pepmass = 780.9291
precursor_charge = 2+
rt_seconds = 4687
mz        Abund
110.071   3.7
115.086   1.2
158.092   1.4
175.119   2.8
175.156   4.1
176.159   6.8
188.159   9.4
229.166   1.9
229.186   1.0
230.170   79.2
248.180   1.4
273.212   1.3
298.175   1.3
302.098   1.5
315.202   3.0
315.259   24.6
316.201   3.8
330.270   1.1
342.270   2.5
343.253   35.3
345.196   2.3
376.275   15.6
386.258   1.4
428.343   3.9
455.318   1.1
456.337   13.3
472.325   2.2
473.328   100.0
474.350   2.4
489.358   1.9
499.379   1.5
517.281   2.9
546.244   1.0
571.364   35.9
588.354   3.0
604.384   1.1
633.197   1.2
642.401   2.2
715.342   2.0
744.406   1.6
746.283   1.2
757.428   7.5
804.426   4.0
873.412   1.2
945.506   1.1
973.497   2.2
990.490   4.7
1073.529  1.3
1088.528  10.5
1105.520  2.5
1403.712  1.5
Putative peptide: [TMT6plex]-IIN[Deamidated]ADSEDPK[TMT6plex] (near certain, 99%)
Mods: a TMT 6/10/11-plex tag on the N-terminus, deamidation on N3 and a TMT 6/10/11-plex tag on K10
Elemental formula: C62[13C]8H115N13[15N]2O24
Precursor error: -0.8 ppm
Bond coverage: 8 of 9
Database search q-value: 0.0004
Source protein: 26S proteasome regulatory subunit 7 (PSMC2, P35998)
Protein positions: 101-110
Protein's organism: Homo sapiens
Observed mass: 1559.844 Da
Order not fixed by the main ion series: S6-E7
Labelled peaks: {"y1": 376.275, "y2": 473.328, "y3": 588.354, "y5": 804.426, "y7": 990.490, "y8": 1105.520, "b1": 343.253, "b2": 456.337, "b3": 571.364, "b4": 642.401, "b5": 757.428, "b7": 973.497, "b8": 1088.528, "y2-18": 455.318, "a1": 315.259, "a2": 428.343, "a7": 945.506, "N[Deamidated]AD internal": 302.098, "tag ion": 230.170}

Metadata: The sample originates from Homo sapiens. Experimental condition: strain: KKU-213; material: biliary tract cancer cells; extract: whole proteome. The proteins were cleaved with trypsin. Source instrument: Q Exactive.